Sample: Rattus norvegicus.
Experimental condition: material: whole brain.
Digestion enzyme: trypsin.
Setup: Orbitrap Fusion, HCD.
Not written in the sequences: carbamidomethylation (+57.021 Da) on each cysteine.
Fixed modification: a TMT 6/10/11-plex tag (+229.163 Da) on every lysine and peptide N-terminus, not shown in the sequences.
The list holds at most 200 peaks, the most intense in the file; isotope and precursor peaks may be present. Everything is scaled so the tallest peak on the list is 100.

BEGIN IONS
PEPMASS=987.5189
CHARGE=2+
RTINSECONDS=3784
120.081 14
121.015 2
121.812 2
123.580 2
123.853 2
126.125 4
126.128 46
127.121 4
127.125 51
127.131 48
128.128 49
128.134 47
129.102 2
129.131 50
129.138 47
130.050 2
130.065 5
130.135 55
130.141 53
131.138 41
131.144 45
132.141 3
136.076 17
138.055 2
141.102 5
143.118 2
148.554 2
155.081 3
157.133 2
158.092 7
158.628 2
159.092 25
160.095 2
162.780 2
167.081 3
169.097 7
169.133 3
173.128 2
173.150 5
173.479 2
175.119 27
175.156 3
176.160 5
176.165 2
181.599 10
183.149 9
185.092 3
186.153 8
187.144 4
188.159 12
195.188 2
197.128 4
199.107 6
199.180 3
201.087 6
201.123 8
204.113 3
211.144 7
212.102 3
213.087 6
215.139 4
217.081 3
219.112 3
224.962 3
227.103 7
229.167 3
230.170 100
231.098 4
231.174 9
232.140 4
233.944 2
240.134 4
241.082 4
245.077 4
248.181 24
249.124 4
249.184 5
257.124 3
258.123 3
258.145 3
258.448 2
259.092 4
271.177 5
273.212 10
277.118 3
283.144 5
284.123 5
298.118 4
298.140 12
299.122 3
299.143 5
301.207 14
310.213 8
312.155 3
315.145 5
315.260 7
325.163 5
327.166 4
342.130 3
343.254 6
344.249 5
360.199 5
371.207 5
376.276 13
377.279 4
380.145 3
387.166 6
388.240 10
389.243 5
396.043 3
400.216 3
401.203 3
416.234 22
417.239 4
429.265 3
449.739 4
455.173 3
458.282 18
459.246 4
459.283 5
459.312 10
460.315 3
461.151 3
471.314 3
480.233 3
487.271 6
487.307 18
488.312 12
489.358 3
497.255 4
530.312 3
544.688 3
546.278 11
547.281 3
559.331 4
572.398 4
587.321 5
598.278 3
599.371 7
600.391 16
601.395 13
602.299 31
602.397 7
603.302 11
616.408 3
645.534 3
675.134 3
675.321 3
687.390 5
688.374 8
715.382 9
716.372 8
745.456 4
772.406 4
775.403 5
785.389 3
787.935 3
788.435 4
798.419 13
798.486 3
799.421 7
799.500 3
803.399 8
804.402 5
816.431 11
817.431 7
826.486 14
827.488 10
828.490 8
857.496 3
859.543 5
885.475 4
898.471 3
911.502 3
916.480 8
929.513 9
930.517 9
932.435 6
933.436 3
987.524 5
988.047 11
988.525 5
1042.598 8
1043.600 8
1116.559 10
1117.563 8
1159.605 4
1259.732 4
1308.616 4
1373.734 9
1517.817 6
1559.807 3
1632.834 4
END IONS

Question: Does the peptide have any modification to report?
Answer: No modification to report.

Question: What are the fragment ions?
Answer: 175.119: y1 | 232.140: y2 | 360.199: y3 | 546.278: y4 | 675.321: y5 | 932.435: y7 | 301.207: b1 | 416.234: b2 | 487.271: b3 | 602.299: b4 | 715.382: b5 | 816.431: b6 | 929.513: b7 | 1042.598: b8 | 158.092: y1-NH3 | 798.419: b6-H2O | 911.502: b7-H2O | 273.212: a1 | 388.240: a2 | 687.390: a5 | 788.435: a6 | 987.524: parent^2+ | 371.207: int. LWA | 387.166: int. WAE | 401.203: int. ADLT | 159.092: W immonium | 230.170: whole tag | 126.125: reporter ion | 126.128: reporter ion | 127.121: reporter ion | 127.125: reporter ion | 127.131: reporter ion | 128.128: reporter ion | 128.134: reporter ion | 129.131: reporter ion | 129.138: reporter ion | 130.135: reporter ion | 130.141: reporter ion | 131.138: reporter ion | 131.144: reporter ion | 132.141: reporter ion M+1 | 160.095: W immonium M+1 | 231.174: whole tag M+1 | 389.243: a2 M+1 | 417.239: b2 M+1 | 547.281: y4 M+1 | 603.302: b4 M+1 | 799.421: b6-H2O M+1 | 817.431: b6 M+1 | 930.517: b7 M+1 | 933.436: y7 M+1 | 1043.600: b8 M+1

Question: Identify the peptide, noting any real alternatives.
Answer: ADADLTLLWAEWQGR
Confidence: 99%
Lower-ranked matches: nothing close